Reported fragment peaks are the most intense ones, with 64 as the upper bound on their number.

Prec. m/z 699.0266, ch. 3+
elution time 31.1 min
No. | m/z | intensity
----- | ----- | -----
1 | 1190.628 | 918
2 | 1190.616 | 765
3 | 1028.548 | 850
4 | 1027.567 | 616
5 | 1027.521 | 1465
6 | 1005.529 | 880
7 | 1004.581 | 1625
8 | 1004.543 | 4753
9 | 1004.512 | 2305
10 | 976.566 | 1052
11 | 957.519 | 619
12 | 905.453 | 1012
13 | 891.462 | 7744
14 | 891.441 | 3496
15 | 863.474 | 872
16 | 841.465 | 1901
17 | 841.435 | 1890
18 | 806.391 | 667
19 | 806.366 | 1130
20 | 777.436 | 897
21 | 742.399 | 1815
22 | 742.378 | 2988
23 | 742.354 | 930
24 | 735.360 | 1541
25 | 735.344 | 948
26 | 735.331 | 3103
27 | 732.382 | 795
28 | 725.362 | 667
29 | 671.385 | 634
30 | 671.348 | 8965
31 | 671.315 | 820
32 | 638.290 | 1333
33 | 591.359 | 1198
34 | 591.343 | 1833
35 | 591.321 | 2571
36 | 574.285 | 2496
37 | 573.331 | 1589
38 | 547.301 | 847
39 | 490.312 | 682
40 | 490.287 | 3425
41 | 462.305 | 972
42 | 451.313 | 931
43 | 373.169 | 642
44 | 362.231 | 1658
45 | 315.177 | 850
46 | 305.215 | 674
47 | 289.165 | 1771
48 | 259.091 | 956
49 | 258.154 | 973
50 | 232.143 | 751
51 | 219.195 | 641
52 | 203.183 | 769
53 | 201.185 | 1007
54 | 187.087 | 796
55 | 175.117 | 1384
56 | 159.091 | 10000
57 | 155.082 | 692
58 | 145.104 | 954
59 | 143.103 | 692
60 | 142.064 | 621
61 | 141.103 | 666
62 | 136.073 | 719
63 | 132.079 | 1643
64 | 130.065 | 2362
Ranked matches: {"[iTRAQ8plex]-GQTWNLWVAPGTTM[Oxidation]GR": "50%", "[iTRAQ8plex]-GQTWNIWVAPGTTM[Oxidation]GR": "50%"}
Assigned peaks (best match): 175.117 is y1; 232.143 is y2; 638.290 is y6; 735.344 is y7; 806.391 is y8; 905.453 is y9; 362.231 is b1; 490.287 is b2; 591.343 is b3; 891.462 is b5; 1004.543 is b6; 1190.628 is b7; 315.177 is y3-CH4SO; 671.348 is y7-CH4SO; 573.331 is b3-H2O; 462.305 is a2; 159.091 is W immonium; 305.215 is tag ion

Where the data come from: Organism(s): Arachis hypogaea. Experimental condition: run type: fraction series; material: shell; extract: high-pH reversed-phase peptide fraction; itraq channels: mixed treatment conditions. The proteins underwent trypsin digestion. The instrument in this experiment was TripleTOF 5600.